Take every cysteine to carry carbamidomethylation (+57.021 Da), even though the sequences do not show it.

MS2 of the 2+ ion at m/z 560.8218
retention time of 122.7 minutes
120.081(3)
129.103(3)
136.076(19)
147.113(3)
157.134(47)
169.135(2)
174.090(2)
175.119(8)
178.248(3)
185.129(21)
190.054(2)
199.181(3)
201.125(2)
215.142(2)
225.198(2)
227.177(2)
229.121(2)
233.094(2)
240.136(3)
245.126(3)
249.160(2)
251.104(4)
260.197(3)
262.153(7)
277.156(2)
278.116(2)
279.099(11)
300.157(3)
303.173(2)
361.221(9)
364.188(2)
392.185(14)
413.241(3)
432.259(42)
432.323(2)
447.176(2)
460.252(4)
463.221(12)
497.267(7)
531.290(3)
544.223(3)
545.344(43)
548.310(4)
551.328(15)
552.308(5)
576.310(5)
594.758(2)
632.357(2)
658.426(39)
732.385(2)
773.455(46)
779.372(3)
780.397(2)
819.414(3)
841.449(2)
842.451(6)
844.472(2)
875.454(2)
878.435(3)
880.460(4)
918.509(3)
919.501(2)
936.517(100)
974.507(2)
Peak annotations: 175.119 y(1) +R, 262.153 y(2) +S, 361.221 y(3) +V, 432.259 y(4) +A, 545.344 y(5) +I, 658.426 y(6) +L, 773.455 y(7) +D, 936.517 y(8) +Y, 185.129 b(2) +AI, 463.221 b(4) +YD, 576.310 b(5) +L, 245.126 y(2)-NH3, 918.509 y(8)-H2O, 919.501 y(8)-NH3, 460.252 y(8)-NH3(2+), 157.134 a(2), 548.310 a(5), 552.308 precursor-NH3(2+), 199.181 int LI-CO, 201.125 int DL-CO, 227.177 int LI, 229.121 int DL, 249.160 int IY-CO, 251.104 int YD-CO, 277.156 int IY, 279.099 int YD, 392.185 int IYD, 413.241 int DLIA, 136.076 imm. Y
Likeliest peptide: AIYDLIAVSR, probability 99%
Mods: none; Formula: C51H85N13O15; Theoretical neutral mass: 1119.6288 Da; Matched intensity: 82%; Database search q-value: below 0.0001; From protein: Ubiquitin carboxyl-terminal hydrolase (usp-4, V6CJY2); Protein's organism: Caenorhabditis elegans; Neutral mass: 1119.629 Da

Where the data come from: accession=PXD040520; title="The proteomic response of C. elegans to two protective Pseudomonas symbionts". Sample organism: Caenorhabditis elegans. About 1,500 worms per replicate were lysed with SDS/guanidinium buffer, sonicated with glass beads, reduced, alkylated and digested by SP3. Label-free DDA HCD nanoLC-MS/MS used a 2 h gradient on a 50 cm C18 column with an Orbitrap Fusion Lumos. Sample conditions: material: whole body; genotype: wild type; treatment: Pseudomonas lurida MYb11; time: 12 h post L4 (young adult); medium: peptone-free medium plates. Protease: trypsin. Instrument used: Orbitrap Fusion Lumos. Fragmentation used: HCD.